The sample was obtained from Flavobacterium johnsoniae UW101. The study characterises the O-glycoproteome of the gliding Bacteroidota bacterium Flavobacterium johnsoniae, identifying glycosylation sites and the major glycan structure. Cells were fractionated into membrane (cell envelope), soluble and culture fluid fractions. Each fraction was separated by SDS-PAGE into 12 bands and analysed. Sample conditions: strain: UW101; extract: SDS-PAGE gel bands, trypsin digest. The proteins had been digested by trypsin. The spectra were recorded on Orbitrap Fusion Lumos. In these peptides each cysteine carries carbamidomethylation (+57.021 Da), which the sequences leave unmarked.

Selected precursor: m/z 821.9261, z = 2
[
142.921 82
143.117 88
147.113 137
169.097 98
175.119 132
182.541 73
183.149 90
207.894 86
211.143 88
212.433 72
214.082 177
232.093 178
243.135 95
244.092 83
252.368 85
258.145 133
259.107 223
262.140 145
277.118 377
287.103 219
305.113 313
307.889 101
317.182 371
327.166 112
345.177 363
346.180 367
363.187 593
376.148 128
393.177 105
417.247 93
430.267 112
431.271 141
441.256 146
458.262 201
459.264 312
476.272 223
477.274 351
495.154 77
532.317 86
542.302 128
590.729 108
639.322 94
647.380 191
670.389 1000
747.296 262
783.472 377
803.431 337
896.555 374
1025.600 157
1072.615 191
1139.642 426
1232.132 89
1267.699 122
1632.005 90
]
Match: [Acetyl]-DFAQNELLPGVIER
Match probability: 0.70
Precursor neutral mass: 1641.838 Da
Explained peaks: 175.119 -> y1, 277.118 -> a2, 287.103 -> b2-H2O, 305.113 -> b2, 376.148 -> b3, 417.247 -> y3, 670.389 -> y6, 747.296 -> b6, 783.472 -> y7, 896.555 -> y8, 1025.600 -> y9, 1139.642 -> y10, 1267.699 -> y11